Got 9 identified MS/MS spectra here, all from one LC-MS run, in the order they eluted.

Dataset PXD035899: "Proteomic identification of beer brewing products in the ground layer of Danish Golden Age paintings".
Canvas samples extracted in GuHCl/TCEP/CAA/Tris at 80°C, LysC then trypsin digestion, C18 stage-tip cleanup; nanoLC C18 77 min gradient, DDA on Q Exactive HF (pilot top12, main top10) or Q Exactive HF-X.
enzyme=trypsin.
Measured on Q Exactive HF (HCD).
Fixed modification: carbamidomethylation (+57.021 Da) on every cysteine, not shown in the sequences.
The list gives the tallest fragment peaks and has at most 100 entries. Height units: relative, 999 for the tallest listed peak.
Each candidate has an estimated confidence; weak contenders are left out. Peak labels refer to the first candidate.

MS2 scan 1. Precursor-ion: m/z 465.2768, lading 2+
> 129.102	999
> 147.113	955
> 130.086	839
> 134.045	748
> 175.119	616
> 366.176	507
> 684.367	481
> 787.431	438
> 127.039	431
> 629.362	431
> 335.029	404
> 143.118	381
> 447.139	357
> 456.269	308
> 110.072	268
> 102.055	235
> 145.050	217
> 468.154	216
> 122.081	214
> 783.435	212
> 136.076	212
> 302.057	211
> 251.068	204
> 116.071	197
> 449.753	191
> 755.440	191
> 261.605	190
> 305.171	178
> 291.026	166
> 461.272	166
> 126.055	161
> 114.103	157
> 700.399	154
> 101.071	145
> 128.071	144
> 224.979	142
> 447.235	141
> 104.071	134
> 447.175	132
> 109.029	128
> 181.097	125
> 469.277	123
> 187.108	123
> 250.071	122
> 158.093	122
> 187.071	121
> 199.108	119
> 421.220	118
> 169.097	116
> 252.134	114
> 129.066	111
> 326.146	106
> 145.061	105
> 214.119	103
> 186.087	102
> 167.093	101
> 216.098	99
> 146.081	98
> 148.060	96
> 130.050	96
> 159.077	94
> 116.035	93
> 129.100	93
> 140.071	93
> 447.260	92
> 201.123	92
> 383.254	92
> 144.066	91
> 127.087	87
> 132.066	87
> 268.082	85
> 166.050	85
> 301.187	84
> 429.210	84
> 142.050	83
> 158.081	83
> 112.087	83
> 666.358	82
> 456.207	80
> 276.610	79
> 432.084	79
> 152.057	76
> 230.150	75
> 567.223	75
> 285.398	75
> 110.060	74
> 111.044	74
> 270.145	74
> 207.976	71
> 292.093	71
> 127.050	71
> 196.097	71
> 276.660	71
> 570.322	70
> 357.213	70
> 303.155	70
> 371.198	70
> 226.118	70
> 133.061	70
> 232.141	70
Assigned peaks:
147.113 → y1
461.272 → y5
629.362 → y7
700.399 → y8
230.150 → b2
301.187 → b3
469.277 → b5
570.322 → b6
684.367 → b8
783.435 → b9
129.102 → y1-H2O
130.086 → y1-NH3
276.660 → b6-H2O++
305.171 → b7-H2O++
666.358 → b8-H2O
755.440 → a9
456.269 → precursor-H2O++
214.119 → int. GGV
216.098 → int. TGG
252.134 → int. TAP-H2O
270.145 → int. TAP
Potential peptides:
1. KTAPATGGVK, very high
Calculated mass: 928.5342 Da | Explained intensity: 32% | Cleavages seen: 6 of 9 | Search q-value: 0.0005

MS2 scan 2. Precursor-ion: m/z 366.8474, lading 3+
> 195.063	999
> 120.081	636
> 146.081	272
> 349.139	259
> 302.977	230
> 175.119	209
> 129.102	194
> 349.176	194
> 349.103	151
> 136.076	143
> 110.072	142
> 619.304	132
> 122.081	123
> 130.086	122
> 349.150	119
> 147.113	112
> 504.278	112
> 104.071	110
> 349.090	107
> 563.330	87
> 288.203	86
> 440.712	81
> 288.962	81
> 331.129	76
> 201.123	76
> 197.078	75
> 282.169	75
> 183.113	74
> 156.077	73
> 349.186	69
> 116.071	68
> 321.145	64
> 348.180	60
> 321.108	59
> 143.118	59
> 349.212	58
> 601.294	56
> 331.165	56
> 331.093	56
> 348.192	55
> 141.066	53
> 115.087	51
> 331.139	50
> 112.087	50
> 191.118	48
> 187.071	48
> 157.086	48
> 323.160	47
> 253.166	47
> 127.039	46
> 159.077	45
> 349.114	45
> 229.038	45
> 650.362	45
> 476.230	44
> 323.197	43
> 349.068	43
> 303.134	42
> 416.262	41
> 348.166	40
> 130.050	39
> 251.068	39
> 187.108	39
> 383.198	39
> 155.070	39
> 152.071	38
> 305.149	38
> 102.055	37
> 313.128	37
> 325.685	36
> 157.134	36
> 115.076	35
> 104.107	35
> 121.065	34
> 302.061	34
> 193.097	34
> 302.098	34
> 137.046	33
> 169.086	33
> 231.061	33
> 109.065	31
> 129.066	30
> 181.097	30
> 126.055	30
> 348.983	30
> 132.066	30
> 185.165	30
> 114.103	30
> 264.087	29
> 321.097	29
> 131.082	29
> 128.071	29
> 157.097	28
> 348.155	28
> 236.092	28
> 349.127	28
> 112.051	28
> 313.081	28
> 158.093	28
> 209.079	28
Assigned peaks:
175.119 → y1
563.330 → y4
282.169 → y4++
650.362 → y5
325.685 → y5++
383.198 → y6++
440.712 → y7++
476.230 → y8++
158.093 → y1-NH3
191.118 → a2
112.087 → immonium R-NH3
120.081 → immonium F
136.076 → immonium Y
Potential peptides:
1. FADDSPKYR, very high
Calculated mass: 1097.5142 Da | Explained intensity: 19% | Cleavages seen: 6 of 8 | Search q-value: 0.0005

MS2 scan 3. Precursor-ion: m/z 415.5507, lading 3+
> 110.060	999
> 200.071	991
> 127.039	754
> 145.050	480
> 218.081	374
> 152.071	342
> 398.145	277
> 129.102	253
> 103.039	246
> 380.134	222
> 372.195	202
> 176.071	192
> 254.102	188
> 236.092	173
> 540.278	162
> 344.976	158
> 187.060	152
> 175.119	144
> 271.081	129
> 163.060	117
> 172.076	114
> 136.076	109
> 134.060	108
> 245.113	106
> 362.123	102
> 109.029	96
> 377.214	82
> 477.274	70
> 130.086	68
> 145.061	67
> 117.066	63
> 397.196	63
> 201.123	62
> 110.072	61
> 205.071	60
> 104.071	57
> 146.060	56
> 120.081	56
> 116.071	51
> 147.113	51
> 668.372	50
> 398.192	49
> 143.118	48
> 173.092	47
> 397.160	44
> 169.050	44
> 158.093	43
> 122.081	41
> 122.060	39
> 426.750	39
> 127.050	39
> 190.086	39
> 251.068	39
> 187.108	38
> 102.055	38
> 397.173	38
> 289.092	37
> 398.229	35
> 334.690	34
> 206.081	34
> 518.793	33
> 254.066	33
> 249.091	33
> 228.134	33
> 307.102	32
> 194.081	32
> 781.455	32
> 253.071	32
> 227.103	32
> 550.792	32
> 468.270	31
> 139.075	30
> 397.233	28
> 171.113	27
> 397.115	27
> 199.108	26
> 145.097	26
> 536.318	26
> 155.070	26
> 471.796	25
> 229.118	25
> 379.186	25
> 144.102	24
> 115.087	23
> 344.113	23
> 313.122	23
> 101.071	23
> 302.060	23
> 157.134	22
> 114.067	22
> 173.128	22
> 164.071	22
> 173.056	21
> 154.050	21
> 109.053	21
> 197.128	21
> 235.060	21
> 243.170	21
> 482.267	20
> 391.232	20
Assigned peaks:
175.119 → y1
377.214 → y3
540.278 → y4
668.372 → y5
334.690 → y5++
781.455 → y6
391.232 → y6++
426.750 → y7++
477.274 → y8++
550.792 → y9++
145.061 → b2
158.093 → y1-NH3
468.270 → y8-H2O++
518.793 → y9-CH4SO++
127.050 → b2-H2O
117.066 → a2
136.076 → immonium Y
Potential peptides:
1. GSM(ox)TALKYTTR, high
Calculated mass: 1243.6231 Da | Explained intensity: 11% | Cleavages seen: 8 of 10 | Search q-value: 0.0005 | Protein: Cupin type-1 domain-containing protein (CFC21_068117, A0A9R1KPG0)

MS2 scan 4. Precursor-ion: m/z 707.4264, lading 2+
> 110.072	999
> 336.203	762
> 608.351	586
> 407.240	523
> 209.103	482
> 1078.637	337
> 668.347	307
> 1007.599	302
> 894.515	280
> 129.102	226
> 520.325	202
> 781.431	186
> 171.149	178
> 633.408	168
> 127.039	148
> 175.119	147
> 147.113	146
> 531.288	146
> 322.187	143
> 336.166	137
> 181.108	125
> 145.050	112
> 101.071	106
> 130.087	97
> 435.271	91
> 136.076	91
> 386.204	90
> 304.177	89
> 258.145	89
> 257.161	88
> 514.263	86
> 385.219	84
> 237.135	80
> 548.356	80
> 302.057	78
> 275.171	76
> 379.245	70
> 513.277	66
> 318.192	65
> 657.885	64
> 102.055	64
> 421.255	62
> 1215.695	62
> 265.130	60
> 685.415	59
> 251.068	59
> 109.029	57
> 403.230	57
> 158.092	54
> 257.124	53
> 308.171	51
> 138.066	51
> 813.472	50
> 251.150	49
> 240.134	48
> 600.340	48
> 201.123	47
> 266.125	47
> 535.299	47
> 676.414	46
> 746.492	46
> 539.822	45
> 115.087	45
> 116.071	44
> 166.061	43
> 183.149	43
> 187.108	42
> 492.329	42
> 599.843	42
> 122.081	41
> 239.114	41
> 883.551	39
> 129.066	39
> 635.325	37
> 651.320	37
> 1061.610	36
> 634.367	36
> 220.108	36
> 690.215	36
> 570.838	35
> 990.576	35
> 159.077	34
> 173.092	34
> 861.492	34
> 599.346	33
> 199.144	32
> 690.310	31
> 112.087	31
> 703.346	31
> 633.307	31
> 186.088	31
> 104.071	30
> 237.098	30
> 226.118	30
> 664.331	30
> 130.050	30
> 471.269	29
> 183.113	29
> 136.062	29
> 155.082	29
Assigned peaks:
147.113 → y1
275.171 → y2
403.230 → y3
531.288 → y4
668.347 → y5
781.431 → y6
894.515 → y7
1007.599 → y8
1078.637 → y9
539.822 → y9++
1215.695 → y10
608.351 → y10++
657.885 → y11++
199.144 → b2
336.203 → b3
407.240 → b4
520.325 → b5
633.408 → b6
746.492 → b7
883.551 → b8
634.367 → b11++
129.102 → y1-H2O
130.087 → y1-NH3
257.161 → y2-H2O
258.145 → y2-NH3
385.219 → y3-H2O
386.204 → y3-NH3
513.277 → y4-H2O
514.263 → y4-NH3
651.320 → y5-NH3
990.576 → y8-NH3
1061.610 → y9-NH3
599.843 → y10-NH3++
318.192 → b3-H2O
171.149 → a2
379.245 → a4
492.329 → a5
181.108 → int. HA-CO
209.103 → int. HA
237.135 → int. VH
251.150 → int. LH
257.124 → int. QQ
266.125 → int. HQ
308.171 → int. VHA
322.187 → int. HAI
421.255 → int. VHAI
435.271 → int. HAII
101.071 → immonium Q
110.072 → immonium H
600.340 → y10-NH3++ isotope
Potential peptides:
1. VVHAIILHQQQK, very high
Calculated mass: 1412.8252 Da | Explained intensity: 76% | Cleavages seen: 11 of 11 | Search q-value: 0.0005

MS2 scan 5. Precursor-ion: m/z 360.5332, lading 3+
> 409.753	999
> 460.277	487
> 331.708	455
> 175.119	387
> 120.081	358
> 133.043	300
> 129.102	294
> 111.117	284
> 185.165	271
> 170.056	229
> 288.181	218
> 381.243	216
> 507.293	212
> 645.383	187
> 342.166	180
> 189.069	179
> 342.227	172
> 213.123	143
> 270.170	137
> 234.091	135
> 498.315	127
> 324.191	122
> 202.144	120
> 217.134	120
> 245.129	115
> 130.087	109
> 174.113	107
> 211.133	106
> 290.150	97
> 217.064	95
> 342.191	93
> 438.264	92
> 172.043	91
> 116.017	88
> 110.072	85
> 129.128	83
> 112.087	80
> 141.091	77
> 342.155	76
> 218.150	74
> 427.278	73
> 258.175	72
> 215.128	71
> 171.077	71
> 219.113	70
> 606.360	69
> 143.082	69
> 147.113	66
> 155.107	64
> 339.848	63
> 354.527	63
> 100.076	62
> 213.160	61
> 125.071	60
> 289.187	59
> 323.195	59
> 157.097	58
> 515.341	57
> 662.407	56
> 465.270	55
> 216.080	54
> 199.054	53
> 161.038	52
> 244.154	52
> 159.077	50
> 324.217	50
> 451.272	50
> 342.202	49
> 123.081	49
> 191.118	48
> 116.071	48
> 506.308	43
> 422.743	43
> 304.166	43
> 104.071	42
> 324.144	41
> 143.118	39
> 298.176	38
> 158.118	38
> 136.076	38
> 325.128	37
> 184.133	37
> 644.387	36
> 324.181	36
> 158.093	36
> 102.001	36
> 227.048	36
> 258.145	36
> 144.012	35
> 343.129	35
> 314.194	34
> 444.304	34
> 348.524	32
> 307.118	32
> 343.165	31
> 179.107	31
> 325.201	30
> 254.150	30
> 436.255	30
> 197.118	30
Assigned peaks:
175.119 → y1
444.304 → y3
515.341 → y4
258.175 → y4++
662.407 → y5
331.708 → y5++
381.243 → y6++
409.753 → y7++
460.277 → y8++
158.093 → y1-NH3
314.194 → y2-NH3
427.278 → y3-NH3
498.315 → y4-NH3
645.383 → y5-NH3
323.195 → y5-NH3++
451.272 → y8-H2O++
133.043 → a1
234.091 → a2
354.527 → precursor-H2O+++
258.145 → int. TGV
304.166 → int. GVF
112.087 → immonium R-NH3
120.081 → immonium F
Potential peptides:
1. CTGVFAIRR, very high
Calculated mass: 1078.5706 Da | Explained intensity: 41% | Cleavages seen: 7 of 8 | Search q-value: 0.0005

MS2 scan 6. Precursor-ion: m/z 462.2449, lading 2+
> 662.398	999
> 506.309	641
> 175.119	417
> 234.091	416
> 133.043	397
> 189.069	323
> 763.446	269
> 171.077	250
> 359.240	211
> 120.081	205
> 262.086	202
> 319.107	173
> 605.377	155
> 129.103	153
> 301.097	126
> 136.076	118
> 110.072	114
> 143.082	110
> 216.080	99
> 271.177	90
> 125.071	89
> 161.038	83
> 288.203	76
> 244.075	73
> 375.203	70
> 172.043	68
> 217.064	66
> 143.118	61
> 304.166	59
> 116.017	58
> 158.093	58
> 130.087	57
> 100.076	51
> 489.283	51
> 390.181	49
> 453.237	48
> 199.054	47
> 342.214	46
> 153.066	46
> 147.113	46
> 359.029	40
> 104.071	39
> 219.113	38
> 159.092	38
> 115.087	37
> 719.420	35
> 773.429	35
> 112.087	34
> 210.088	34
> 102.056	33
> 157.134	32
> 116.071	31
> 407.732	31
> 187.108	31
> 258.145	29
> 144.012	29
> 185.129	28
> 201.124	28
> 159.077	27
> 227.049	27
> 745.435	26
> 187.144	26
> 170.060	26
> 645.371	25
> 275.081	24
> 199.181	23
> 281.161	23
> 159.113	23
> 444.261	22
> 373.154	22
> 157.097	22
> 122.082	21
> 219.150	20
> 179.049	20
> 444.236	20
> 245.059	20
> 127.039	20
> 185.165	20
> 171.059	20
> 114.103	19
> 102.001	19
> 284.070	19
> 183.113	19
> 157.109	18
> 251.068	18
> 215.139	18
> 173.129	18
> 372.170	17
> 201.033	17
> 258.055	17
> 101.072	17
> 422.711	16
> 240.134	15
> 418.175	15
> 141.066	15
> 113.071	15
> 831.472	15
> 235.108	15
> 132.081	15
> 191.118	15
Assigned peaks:
175.119 → y1
288.203 → y2
359.240 → y3
506.309 → y4
605.377 → y5
662.398 → y6
763.446 → y7
262.086 → b2
319.107 → b3
418.175 → b4
157.109 → y1-H2O
158.093 → y1-NH3
271.177 → y2-NH3
342.214 → y3-NH3
489.283 → y4-NH3
645.371 → y6-NH3
745.435 → y7-H2O
244.075 → b2-H2O
301.097 → b3-H2O
133.043 → a1
234.091 → a2
390.181 → a4
453.237 → precursor-H2O++
129.103 → int. GV-CO
141.066 → int. TG-H2O
157.097 → int. GV
157.134 → int. AI-CO
159.077 → int. TG
185.129 → int. AI
191.118 → int. FA-CO
219.113 → int. FA
240.134 → int. TGV-H2O
258.145 → int. TGV
304.166 → int. GVF
375.203 → int. GVFA
112.087 → immonium R-NH3
120.081 → immonium F
Potential peptides:
1. CTGVFAIR, very high
Calculated mass: 922.4695 Da | Explained intensity: 66% | Cleavages seen: 7 of 7 | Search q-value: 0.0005

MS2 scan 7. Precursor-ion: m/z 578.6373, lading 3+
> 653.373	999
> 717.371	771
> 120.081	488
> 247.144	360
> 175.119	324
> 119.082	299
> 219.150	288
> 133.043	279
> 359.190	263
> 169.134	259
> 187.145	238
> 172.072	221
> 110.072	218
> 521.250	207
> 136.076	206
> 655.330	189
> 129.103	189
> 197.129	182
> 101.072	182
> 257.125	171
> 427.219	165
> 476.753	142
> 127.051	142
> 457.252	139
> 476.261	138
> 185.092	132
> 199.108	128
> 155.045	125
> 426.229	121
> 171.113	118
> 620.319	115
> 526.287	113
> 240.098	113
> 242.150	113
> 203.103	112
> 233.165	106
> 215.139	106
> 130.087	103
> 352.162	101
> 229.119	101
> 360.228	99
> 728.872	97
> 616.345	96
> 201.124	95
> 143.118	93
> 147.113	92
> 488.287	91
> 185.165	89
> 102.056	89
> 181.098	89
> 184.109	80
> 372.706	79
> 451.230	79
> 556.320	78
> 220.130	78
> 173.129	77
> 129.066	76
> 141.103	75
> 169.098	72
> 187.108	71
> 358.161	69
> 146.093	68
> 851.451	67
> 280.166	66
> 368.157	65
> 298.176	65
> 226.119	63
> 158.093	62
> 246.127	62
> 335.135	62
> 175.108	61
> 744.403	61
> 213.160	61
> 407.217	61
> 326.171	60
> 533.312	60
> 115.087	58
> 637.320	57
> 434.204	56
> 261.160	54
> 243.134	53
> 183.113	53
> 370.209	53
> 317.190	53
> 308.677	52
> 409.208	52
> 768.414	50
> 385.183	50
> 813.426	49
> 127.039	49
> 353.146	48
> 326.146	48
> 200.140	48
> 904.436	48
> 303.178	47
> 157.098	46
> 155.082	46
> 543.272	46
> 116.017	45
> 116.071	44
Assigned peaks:
175.119 → y1
303.178 → y2
521.250 → y4
620.319 → y5
717.371 → y6
359.190 → y6++
247.144 → b2
360.228 → b3
488.287 → b4
616.345 → b5
744.403 → b6
904.436 → b7
158.093 → y1-NH3
457.252 → y4-CH4SO
556.320 → y5-CH4SO
653.373 → y6-CH4SO
813.426 → y7-NH3
407.217 → y7-NH3++
219.150 → a2
370.209 → int. LQQ
385.183 → int. QQQ
101.072 → immonium Q
120.081 → immonium F
133.043 → immonium C(cam)
Potential peptides:
1. VFLQQQCIPVAM(ox)QR, very high
Calculated mass: 1732.8753 Da | Explained intensity: 41% | Cleavages seen: 11 of 13 | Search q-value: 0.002

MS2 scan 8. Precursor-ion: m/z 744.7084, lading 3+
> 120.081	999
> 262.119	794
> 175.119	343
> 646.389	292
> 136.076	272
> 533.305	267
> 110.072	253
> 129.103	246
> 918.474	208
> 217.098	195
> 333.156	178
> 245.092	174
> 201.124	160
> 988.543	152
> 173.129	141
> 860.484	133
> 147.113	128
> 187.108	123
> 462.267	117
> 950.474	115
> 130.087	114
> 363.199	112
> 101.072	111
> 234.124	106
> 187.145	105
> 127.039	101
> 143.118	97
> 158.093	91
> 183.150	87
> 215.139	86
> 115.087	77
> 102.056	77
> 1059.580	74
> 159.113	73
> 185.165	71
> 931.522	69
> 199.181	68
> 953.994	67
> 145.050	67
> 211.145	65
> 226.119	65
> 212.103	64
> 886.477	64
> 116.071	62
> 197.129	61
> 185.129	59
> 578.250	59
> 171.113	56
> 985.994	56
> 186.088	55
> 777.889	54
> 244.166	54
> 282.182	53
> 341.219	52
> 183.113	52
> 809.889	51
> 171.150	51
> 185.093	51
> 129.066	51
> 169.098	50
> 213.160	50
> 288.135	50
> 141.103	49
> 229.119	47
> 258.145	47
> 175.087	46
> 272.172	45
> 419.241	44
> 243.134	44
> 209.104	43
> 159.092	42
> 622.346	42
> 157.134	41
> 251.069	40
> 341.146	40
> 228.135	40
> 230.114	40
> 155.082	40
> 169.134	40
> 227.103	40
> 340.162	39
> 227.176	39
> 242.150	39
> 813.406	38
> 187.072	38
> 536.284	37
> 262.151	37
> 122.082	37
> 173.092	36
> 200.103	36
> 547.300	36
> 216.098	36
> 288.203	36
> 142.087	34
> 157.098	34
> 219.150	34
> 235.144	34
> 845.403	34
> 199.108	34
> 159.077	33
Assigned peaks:
175.119 → y1
262.151 → y2
363.199 → y3
462.267 → y4
533.305 → y5
646.389 → y6
860.484 → y8
931.522 → y9
988.543 → y10
1059.580 → y11
809.889 → y15++
845.403 → y16++
950.474 → y18++
262.119 → b2
333.156 → b3
158.093 → y1-NH3
777.889 → y15-CH4SO++
813.406 → y16-CH4SO++
918.474 → y18-CH4SO++
245.092 → b2-NH3
234.124 → a2
129.066 → int. AG
141.103 → int. AP-CO
143.118 → int. AV-CO
157.134 → int. LA-CO
159.077 → int. AD-CO
169.098 → int. AP
171.113 → int. AV
173.129 → int. VT-CO
183.113 → int. VT-H2O
183.150 → int. PL-CO
185.129 → int. LA
185.165 → int. VL-CO
186.088 → int. NA
187.072 → int. AD
200.103 → int. AGA
201.124 → int. VT
209.104 → int. AH
211.145 → int. PL
213.160 → int. VL
282.182 → int. APL
419.241 → int. PLAH
547.300 → int. PLAHQ
101.072 → immonium Q
110.072 → immonium H
120.081 → immonium F
Potential peptides:
1. FNAPLAHQM(ox)M(ox)AGADVLAVTSR, very high
Calculated mass: 2231.0827 Da | Explained intensity: 63% | Cleavages seen: 14 of 20 | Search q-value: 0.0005

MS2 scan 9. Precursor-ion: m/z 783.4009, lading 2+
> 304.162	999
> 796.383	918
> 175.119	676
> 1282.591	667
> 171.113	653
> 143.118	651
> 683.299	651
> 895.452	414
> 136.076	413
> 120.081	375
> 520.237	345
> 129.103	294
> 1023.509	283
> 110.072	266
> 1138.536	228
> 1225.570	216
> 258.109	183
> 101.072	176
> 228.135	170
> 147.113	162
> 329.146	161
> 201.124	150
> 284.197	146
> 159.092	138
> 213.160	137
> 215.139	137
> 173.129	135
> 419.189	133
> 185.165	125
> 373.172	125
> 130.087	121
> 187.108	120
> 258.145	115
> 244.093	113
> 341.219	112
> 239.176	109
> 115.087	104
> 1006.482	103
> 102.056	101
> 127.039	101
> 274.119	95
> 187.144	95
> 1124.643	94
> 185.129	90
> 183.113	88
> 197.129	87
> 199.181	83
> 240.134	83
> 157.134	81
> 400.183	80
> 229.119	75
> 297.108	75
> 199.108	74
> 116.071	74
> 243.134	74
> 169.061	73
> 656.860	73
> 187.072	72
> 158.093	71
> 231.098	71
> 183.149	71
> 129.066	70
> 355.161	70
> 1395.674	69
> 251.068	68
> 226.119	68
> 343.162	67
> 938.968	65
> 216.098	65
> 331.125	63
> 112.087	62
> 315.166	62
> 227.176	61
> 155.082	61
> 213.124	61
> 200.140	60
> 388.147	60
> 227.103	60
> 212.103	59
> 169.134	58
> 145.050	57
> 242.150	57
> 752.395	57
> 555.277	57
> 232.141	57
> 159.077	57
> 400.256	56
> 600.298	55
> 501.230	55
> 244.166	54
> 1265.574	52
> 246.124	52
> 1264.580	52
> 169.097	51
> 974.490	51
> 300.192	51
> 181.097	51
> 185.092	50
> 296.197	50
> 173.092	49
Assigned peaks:
175.119 → y1
304.162 → y2
419.189 → y3
520.237 → y4
683.299 → y5
796.383 → y6
895.452 → y7
1023.509 → y8
1138.536 → y9
1225.570 → y10
1282.591 → y11
1395.674 → y12
171.113 → b2
284.197 → b3
341.219 → b4
158.093 → y1-NH3
1006.482 → y8-NH3
1264.580 → y11-H2O
1265.574 → y11-NH3
752.395 → b8-H2O
143.118 → a2
185.165 → int. VL-CO
199.181 → int. LL-CO
200.140 → int. QV-CO
213.160 → int. VL
216.098 → int. DQ-CO
227.176 → int. LL
228.135 → int. QV
240.134 → int. LGS-H2O
244.093 → int. DQ
258.145 → int. LGS
331.125 → int. SDQ
343.162 → int. DQV
373.172 → int. LGSD
388.147 → int. GSDQ
101.072 → immonium Q
102.056 → immonium E
112.087 → immonium R-NH3
136.076 → immonium Y
Potential peptides:
1. GLLGSDQVLYTDER, very high
Calculated mass: 1564.7733 Da | Explained intensity: 63% | Cleavages seen: 12 of 13 | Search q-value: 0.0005